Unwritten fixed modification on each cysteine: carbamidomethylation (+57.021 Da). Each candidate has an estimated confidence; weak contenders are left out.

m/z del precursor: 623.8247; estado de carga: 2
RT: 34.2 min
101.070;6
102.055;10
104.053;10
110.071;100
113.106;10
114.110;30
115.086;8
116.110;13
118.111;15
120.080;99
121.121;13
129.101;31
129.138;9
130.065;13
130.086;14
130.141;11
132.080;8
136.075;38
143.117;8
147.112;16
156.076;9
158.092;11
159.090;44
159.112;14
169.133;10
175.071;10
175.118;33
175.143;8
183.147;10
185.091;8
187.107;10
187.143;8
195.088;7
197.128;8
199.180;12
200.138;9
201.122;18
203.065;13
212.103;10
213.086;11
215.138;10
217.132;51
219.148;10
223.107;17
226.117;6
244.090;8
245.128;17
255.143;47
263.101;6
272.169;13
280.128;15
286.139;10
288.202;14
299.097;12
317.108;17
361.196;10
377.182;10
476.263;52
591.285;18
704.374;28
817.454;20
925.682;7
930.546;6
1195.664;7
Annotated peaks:
y1 +R 175.12
y2 +P 272.17
y4 +GF 476.26
y5 +D 591.29
y6 +L 704.37
y7 +L 817.45
y8 +L 930.55
b2 +DS 203.07
b3 +N 317.11
y1-NH3 158.09
y2-NH3 255.14
b3-H2O 299.10
a2 175.07
int. LDG 286.14
imm(F) 120.08
Ranking:
1. DSNLLLDGFPR (confidence 0.99)
Modified residues: none; Calculated mass: 1245.6354 Da; Mass error: -0.4 ppm; Intensity explained: 34%; Bond coverage: 8 of 10; Measured neutral mass: 1245.635 Da; Order not shown by the fragments: D1-S2, G8-F9

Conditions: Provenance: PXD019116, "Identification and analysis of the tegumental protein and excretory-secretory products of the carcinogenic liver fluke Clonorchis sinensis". The study's record names Rattus norvegicus and Clonorchis sinensis. Proteins in urea lysis buffer were acetone precipitated, reduced, alkylated and trypsin digested, then desalted on Strata X SPE. NanoLC (EASY-nLC 1000, C18) coupled to an LTQ Orbitrap Elite, data-dependent top-20 HCD. Proteolysis was carried out with trypsin. Data acquired on LTQ Orbitrap Elite.